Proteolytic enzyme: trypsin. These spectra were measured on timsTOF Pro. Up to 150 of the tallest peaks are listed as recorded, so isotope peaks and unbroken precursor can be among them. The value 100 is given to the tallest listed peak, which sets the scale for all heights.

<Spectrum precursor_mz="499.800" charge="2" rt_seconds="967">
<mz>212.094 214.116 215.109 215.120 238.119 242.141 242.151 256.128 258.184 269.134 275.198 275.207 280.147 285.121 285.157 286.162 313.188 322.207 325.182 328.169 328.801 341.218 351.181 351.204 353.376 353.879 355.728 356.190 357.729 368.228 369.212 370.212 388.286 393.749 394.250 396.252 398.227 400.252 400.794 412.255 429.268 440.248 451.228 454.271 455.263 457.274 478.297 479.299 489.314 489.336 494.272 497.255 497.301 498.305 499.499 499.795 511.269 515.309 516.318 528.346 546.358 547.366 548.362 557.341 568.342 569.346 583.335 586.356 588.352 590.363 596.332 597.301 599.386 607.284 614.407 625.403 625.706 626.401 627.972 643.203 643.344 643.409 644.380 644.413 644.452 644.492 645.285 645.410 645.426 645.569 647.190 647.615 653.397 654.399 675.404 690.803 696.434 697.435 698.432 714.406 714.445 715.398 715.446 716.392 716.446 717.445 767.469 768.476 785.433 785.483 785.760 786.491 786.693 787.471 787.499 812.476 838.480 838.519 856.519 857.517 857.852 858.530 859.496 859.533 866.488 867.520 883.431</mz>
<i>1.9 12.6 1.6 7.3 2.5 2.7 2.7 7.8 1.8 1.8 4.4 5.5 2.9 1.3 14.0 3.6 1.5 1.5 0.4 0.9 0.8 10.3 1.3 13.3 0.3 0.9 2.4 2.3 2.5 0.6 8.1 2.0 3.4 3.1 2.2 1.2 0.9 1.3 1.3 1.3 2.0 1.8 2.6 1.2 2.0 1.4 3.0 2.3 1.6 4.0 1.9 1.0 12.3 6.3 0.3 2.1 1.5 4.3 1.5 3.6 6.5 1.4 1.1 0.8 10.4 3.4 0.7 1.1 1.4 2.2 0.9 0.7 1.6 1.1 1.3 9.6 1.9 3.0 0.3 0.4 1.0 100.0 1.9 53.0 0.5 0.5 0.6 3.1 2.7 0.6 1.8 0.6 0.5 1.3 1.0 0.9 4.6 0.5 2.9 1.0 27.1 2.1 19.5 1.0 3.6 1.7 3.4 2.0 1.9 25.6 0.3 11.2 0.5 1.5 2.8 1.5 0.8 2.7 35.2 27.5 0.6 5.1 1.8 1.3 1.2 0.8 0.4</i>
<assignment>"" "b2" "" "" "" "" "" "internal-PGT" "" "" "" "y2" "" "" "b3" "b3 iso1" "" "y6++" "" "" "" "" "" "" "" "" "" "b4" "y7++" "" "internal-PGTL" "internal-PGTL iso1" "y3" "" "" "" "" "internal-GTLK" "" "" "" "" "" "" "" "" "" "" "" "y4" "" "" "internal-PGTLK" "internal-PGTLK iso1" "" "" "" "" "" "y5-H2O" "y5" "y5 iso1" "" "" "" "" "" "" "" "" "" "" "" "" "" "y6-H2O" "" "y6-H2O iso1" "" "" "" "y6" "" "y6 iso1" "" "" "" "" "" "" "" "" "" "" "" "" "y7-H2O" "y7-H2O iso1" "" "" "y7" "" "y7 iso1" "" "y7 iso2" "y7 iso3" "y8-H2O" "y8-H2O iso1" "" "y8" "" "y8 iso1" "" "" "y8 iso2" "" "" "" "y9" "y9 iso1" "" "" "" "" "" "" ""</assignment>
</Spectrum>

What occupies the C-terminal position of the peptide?
Lysine, i.e. K.

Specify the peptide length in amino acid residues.
A total of 10 residues.

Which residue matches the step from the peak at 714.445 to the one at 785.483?
The gap comes to 71.038. The residue that fits is alanine (A), residue mass 71.037.

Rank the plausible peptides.
#1 [+43.0058]-VAAAPGTLKK (good)

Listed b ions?
b2, b3 and b4.

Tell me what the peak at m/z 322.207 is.
You are looking at y6++ at m/z 322.207, which corresponds to the last 6 residues (PGTLKK), charge 2+.

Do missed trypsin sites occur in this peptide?
Cleavage did not occur after K9; the total is 1.